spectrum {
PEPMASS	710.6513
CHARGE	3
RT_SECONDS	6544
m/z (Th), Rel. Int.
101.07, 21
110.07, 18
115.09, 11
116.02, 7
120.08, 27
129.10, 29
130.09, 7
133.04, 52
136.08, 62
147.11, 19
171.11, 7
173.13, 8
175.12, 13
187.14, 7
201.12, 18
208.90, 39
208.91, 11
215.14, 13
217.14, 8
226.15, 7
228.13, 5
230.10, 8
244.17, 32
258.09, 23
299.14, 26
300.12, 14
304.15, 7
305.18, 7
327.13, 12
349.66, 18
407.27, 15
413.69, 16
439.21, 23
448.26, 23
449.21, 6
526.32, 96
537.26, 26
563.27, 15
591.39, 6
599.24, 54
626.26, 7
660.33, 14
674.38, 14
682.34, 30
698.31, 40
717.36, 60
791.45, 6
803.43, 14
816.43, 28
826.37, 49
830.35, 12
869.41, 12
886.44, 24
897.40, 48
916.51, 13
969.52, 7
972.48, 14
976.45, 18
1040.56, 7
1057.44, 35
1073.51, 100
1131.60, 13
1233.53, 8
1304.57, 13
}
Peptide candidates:
* HMGIC(cam)VQAC(cam)PC(cam)VGPDGFPK (0.99)
Modifications: carbamidomethylation on C5, carbamidomethylation on C9 and carbamidomethylation on C11; Monoisotopic mass: 2128.9315 Da; Precursor error: +0.3 ppm; Backbone bonds with an ion: 13 of 18; Protein's organism: Homo sapiens; Measured neutral mass: 2128.932 Da
Assigned peaks:
| m/z | ion |
|---|---|
| 147.11 | y1 |
| 244.17 | y2 |
| 448.26 | y4 |
| 660.33 | y6 |
| 717.36 | y7 |
| 816.43 | y8 |
| 976.45 | y9 |
| 1073.51 | y10 |
| 537.26 | y10++ |
| 1233.53 | y11 |
| 1304.57 | y12 |
| 439.21 | b4 |
| 599.24 | b5 |
| 300.12 | b5++ |
| 698.31 | b6 |
| 349.66 | b6++ |
| 826.37 | b7 |
| 413.69 | b7++ |
| 897.40 | b8 |
| 449.21 | b8++ |
| 1057.44 | b9 |
| 129.10 | y1-H2O |
| 130.09 | y1-NH3 |
| 226.15 | y2-H2O |
| 869.41 | a8 |
| 171.11 | int GI |
| 228.13 | int VQ |
| 230.10 | int C(cam)P-CO |
| 258.09 | int C(cam)P |
| 626.26 | int PC(cam)VGPD |
| 101.07 | imm. Q |
| 110.07 | imm. H |
| 120.08 | imm. F |
| 133.04 | imm. C(cam) |

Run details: The sample comes from Homo sapiens. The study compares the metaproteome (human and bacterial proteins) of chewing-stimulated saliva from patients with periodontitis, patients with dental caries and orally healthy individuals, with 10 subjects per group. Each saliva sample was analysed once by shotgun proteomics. Fragmentation was carried out by HCD.